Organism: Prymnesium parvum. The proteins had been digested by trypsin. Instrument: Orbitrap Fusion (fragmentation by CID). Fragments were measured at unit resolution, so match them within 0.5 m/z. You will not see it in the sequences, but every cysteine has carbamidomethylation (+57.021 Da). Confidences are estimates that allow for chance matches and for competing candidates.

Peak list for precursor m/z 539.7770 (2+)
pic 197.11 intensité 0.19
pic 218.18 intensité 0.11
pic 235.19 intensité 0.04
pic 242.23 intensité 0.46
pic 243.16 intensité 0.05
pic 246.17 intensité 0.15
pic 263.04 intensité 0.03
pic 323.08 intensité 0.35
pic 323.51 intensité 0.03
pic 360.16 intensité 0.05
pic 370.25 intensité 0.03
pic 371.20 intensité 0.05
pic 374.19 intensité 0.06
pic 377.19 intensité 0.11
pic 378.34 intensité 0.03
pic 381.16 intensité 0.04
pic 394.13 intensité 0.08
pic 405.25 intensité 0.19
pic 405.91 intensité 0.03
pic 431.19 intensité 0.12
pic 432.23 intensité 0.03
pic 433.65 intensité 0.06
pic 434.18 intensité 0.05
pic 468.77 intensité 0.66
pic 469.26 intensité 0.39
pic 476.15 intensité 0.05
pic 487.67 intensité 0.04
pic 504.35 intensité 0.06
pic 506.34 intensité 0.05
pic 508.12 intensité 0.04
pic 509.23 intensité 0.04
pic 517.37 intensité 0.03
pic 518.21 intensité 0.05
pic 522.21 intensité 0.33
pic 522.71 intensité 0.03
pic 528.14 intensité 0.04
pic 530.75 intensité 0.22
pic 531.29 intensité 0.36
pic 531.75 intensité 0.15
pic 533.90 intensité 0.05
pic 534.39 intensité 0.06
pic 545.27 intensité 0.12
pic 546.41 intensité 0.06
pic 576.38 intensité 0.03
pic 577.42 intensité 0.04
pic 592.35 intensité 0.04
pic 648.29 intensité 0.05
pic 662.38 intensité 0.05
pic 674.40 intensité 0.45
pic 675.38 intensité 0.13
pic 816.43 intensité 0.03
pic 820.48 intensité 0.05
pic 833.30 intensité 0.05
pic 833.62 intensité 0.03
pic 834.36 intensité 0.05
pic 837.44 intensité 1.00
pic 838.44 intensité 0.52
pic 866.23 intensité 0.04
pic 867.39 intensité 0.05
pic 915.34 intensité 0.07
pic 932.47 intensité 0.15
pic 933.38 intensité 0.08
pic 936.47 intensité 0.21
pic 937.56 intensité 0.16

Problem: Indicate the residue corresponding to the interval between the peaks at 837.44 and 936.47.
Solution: gap=99.03; residue=valine (V); residue mass=99.07

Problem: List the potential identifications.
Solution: {"AAVYENGQVK": "99%"}

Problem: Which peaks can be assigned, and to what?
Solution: 242.23 (b3+), 246.17 (y2+), 374.19 (y3+), 377.19 (a4+), 405.25 (b4+), 431.19 (y4+), 432.23 (y4+ 13C), 468.77 (y8++), 530.75 (precursor-H2O++), 534.39 (b5+), 545.27 (y5+), 546.41 (y5+ 13C), 648.29 (b6+), 674.40 (y6+), 675.38 (y6+ 13C), 816.43 (b8-NH3+), 820.48 (y7-NH3+), 833.30 (b8+), 837.44 (y7+), 838.44 (y7+ 13C), 932.47 (b9+), 933.38 (b9+ 13C), 936.47 (y8+), 937.56 (y8+ 13C)

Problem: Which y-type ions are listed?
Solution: y2, y3, y4, y5, y6, y7 and y8.

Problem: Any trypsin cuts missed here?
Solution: Zero.

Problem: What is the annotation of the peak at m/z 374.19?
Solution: The peak at m/z 374.19 comes from y3+, that is, the last 3 residues (QVK), charge 1+.

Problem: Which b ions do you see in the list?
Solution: b3, b4, b5, b6, b8 and b9.